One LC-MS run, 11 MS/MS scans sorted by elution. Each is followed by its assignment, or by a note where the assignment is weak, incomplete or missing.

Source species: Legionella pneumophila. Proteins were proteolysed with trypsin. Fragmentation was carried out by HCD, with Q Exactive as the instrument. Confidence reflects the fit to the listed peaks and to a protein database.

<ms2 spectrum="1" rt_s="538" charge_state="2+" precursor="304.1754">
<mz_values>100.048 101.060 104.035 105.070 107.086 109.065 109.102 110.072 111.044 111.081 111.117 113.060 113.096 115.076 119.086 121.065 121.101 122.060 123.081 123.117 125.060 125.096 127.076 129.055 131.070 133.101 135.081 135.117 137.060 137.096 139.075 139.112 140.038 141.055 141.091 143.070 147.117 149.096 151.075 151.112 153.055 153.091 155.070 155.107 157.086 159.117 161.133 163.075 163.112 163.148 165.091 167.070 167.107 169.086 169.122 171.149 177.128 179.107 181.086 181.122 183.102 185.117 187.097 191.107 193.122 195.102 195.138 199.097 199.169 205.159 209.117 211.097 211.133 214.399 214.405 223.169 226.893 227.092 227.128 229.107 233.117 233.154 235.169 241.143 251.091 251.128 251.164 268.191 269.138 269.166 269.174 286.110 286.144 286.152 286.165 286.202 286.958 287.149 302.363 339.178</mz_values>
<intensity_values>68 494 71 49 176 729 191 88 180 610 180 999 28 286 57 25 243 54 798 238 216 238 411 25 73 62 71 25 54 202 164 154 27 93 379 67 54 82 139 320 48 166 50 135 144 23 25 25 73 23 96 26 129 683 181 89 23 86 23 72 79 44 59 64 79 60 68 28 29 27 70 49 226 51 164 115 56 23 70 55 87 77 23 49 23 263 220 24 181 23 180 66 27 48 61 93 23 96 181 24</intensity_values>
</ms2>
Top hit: unknown

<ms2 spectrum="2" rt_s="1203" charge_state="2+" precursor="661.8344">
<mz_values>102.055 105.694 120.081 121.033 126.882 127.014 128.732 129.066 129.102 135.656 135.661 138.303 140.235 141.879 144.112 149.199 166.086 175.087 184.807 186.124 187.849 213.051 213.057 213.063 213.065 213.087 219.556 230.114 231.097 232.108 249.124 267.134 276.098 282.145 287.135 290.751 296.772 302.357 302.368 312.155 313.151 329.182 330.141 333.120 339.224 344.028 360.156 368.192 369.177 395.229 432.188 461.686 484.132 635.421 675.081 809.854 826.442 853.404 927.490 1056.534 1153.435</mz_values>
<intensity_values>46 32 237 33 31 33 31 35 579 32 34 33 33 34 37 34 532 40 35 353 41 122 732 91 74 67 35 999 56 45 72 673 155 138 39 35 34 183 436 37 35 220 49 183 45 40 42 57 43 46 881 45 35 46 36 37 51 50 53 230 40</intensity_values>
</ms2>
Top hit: no reliable match

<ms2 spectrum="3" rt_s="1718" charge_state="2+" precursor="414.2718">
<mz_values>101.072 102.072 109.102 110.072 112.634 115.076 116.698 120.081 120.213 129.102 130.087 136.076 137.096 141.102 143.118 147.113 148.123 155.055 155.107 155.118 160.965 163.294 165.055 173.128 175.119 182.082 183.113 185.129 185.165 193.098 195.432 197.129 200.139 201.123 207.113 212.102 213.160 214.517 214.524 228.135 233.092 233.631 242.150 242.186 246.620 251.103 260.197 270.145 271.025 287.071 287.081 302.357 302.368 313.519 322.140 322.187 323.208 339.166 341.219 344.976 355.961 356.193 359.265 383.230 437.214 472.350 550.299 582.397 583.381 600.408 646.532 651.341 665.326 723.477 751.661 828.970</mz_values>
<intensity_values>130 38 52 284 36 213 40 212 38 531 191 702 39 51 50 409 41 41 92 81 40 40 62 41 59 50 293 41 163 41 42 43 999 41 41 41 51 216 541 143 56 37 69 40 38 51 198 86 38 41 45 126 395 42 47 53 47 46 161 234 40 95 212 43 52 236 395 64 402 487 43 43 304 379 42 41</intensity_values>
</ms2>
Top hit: NLQIVLK
Match probability: 0.80
Peaks accounted for:
101.072	Imm-Q
129.102	y1-H2O
130.087	y1-NH3
147.113	y1
200.139	a2
228.135	b2
242.186	y2-H2O
260.197	y2
339.166	b3-NH3
341.219	internal QIV
356.193	b3
359.265	y3
472.350	y4
583.381	y5-NH3
600.408	y5

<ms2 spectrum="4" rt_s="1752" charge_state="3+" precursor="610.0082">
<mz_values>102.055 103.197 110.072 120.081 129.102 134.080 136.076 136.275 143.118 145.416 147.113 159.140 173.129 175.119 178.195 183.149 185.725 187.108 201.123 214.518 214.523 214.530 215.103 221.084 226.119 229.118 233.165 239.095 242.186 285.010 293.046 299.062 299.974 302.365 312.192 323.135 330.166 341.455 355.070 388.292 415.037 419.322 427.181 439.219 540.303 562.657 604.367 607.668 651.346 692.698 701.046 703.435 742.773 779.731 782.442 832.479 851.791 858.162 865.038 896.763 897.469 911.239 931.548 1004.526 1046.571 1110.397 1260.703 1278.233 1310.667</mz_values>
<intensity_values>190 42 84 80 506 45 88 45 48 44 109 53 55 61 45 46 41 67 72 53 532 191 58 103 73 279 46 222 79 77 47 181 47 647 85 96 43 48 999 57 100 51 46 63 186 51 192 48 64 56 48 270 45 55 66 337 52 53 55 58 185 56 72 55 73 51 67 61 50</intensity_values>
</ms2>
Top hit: DNKPLTLDVEVTDIKK
Match probability: 0.99
Peaks accounted for:
102.055	Imm-E
129.102	y1-H2O
147.113	y1
388.292	y3
604.367	y5
651.346	b6-H2O
703.435	y6
782.442	b7
832.479	y7
897.469	b8
931.548	y8
1046.571	y9
1260.703	y11

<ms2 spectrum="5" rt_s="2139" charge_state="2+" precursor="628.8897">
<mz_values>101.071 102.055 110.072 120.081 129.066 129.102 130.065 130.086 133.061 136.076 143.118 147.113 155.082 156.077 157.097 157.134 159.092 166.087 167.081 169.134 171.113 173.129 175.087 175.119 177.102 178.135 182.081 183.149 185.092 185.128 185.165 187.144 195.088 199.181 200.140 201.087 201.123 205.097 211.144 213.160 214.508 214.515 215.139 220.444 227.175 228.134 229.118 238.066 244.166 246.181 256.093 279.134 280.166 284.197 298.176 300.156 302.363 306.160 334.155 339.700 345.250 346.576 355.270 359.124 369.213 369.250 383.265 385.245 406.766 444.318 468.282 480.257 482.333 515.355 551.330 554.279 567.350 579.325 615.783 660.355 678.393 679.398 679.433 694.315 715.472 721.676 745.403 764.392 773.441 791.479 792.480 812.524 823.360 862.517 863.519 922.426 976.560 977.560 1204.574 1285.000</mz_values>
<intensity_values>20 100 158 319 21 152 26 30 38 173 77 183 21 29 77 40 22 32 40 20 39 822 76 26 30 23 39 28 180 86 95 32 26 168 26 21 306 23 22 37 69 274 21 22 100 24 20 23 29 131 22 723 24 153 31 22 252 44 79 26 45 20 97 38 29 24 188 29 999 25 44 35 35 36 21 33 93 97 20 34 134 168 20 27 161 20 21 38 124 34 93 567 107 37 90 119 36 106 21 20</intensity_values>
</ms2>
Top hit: no peptide assigned

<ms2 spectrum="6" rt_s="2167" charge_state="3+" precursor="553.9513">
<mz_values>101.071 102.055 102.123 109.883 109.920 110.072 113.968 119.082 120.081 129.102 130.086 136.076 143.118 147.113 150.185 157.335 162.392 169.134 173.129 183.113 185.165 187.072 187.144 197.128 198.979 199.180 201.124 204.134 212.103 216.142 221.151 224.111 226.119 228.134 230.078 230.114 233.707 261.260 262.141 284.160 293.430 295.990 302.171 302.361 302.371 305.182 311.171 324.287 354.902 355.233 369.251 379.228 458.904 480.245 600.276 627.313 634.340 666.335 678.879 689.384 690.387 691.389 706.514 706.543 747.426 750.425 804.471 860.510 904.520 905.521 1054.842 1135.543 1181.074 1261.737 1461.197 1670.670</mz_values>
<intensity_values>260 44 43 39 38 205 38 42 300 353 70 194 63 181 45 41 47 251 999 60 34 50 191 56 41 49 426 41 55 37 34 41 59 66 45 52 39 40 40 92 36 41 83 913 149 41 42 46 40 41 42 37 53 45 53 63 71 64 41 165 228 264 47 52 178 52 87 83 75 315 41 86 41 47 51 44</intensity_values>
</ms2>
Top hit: VTQPVEELHFAFDK
Match probability: 0.99
Peaks accounted for:
101.071	Imm-Q
102.055	Imm-E
110.072	Imm-H
120.081	Imm-F
129.102	y1-H2O
130.086	y1-NH3
147.113	y1
173.129	a2
183.113	b2-H2O
201.124	b2
262.141	y2
311.171	b3-H2O
480.245	y4
627.313	y5
666.335	y11++
1135.543	y9

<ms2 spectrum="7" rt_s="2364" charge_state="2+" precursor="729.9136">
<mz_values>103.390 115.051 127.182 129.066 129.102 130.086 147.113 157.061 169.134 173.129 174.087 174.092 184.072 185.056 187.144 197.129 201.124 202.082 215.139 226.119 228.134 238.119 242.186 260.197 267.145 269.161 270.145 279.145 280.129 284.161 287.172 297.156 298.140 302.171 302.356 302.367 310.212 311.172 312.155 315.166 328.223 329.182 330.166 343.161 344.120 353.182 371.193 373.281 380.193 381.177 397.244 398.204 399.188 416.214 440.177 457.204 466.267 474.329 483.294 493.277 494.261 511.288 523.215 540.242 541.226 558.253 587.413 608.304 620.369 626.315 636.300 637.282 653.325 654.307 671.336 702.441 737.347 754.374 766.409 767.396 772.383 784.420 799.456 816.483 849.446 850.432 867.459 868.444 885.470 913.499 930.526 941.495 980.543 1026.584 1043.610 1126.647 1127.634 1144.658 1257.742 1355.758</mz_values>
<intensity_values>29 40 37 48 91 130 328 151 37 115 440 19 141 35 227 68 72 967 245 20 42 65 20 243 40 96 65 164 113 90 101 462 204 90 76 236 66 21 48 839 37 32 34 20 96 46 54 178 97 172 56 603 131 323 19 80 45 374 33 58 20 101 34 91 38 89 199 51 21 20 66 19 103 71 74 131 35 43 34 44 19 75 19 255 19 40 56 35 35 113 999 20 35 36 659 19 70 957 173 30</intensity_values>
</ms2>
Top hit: unassigned

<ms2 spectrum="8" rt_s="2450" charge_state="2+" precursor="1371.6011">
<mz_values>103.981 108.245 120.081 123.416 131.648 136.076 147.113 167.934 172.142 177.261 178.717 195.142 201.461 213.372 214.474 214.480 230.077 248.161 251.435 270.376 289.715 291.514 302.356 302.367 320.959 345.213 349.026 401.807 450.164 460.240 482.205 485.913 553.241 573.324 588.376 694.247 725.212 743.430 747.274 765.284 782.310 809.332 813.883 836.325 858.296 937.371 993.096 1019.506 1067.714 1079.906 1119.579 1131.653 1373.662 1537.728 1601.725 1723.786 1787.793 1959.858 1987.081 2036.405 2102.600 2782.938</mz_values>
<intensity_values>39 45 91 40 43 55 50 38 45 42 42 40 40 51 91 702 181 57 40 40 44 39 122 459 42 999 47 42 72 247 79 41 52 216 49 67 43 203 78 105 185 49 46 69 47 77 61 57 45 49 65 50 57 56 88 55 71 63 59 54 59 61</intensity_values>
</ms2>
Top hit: no reliable match

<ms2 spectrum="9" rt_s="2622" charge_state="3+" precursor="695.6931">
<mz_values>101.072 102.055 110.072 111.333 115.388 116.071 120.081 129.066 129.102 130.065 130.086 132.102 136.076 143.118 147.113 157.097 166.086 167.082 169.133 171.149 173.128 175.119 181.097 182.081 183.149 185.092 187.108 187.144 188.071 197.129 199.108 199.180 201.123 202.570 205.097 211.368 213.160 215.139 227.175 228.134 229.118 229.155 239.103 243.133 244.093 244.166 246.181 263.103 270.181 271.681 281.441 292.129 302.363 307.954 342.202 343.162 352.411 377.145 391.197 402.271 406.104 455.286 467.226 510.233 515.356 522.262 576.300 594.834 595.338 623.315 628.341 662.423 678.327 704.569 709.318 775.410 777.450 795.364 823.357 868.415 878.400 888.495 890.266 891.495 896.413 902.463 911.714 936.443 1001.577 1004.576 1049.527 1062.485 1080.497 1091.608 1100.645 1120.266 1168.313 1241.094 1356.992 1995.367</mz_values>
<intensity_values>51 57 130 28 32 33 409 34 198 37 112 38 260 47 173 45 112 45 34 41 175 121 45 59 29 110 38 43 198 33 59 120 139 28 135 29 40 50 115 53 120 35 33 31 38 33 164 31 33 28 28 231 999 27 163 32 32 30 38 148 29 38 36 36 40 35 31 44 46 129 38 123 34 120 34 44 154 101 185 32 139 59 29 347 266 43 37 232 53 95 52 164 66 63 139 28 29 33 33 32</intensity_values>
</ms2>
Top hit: unassigned

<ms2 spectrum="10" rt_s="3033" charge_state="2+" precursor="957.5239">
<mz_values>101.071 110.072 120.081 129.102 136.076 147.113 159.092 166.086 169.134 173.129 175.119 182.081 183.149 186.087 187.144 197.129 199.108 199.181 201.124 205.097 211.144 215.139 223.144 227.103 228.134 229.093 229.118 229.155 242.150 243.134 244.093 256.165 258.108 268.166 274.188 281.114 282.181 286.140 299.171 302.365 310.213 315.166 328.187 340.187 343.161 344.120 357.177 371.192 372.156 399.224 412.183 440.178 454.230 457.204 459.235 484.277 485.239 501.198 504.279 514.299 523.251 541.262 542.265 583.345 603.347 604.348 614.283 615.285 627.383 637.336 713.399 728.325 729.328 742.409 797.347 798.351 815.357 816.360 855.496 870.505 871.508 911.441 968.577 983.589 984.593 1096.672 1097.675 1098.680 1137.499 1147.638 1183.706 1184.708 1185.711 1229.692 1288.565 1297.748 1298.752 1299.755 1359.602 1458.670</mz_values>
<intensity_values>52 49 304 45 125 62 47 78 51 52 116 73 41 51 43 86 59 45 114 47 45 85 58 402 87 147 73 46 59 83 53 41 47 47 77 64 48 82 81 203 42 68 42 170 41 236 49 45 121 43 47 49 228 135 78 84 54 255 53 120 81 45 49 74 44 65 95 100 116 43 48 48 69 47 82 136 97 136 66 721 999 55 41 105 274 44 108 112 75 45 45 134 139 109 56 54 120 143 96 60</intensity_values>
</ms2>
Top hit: GLAGAESVFNLLDLPLER
Match probability: 0.90
Peaks accounted for:
120.081	Imm-F
175.119	y1
242.150	b3
299.171	b4
514.299	y4
627.383	y5
742.409	y6
855.496	y7
968.577	y8
1229.692	y10

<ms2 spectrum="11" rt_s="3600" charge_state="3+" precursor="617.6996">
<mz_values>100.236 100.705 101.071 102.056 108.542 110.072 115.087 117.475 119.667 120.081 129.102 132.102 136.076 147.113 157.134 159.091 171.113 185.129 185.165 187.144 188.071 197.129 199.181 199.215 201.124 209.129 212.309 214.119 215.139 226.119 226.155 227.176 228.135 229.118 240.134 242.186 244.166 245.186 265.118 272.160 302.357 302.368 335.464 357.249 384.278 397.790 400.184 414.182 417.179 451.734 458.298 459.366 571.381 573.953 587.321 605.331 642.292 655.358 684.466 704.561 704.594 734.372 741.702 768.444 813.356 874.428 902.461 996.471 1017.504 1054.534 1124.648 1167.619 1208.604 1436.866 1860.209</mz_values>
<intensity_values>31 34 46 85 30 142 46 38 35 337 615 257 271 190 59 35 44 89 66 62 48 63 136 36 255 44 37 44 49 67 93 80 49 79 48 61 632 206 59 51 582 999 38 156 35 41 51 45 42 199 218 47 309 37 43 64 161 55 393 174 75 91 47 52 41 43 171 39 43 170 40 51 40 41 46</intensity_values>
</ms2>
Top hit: no peptide assigned